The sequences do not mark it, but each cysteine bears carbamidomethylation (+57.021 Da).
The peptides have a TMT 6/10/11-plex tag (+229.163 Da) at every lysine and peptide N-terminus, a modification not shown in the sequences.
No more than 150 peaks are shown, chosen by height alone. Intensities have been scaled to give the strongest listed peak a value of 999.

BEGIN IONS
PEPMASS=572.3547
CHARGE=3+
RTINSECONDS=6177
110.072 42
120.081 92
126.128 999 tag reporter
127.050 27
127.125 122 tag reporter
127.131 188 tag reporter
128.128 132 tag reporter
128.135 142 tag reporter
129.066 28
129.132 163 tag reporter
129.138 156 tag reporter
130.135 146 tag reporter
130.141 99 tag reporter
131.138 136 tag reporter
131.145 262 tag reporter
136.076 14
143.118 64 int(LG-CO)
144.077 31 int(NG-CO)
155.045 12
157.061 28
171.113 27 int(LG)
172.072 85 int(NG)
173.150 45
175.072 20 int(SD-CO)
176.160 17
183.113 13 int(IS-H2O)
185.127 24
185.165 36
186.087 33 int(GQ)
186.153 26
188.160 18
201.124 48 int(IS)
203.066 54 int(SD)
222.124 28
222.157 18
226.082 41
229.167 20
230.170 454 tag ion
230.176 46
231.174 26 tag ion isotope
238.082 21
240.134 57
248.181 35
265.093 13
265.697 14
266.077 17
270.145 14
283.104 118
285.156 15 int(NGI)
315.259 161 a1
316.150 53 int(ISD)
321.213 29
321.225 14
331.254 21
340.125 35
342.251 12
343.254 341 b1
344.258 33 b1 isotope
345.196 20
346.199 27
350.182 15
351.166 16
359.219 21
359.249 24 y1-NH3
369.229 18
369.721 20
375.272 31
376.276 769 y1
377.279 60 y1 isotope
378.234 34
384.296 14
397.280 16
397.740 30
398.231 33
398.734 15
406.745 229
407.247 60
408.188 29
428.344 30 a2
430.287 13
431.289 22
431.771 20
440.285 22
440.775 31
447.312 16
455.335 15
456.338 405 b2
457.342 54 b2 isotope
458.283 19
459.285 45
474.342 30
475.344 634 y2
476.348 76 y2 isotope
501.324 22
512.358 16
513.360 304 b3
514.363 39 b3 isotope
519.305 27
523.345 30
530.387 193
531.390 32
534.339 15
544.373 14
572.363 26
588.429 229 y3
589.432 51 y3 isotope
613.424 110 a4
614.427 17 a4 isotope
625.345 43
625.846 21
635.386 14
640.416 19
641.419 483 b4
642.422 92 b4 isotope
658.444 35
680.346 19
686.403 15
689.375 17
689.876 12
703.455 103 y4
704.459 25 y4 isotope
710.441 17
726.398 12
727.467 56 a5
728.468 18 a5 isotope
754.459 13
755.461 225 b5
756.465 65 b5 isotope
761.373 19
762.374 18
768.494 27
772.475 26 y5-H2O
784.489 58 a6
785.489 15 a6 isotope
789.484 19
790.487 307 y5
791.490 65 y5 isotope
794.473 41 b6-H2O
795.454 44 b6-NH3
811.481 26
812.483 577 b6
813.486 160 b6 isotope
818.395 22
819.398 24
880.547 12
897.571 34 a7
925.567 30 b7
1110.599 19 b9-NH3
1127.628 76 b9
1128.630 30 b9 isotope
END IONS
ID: ILGQNGISDLVK
Certainty: firm
Mods: only the fixed ones
Formula: C71[13C]8H137N17[15N]2O22
Mass error: +1.6 ppm
Intensity explained: 78%
Protein match: L-lactate dehydrogenase A chain (LDHA, P00338)
Measured neutral mass: 1714.042 Da
Peptide ends: one end was not made by the enzyme
Order not shown by the fragments: none

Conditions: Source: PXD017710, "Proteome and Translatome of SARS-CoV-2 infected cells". The sample was sourced from Homo sapiens. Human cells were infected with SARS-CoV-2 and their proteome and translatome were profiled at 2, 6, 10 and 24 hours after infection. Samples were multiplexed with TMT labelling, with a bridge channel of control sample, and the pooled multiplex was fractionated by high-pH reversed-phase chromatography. Recorded for this sample: run type: fraction series; material: cells; fraction: 6. Protein cleavage by trypsin. The mass spectrometer used was Q Exactive HF, with HCD as the fragmentation method.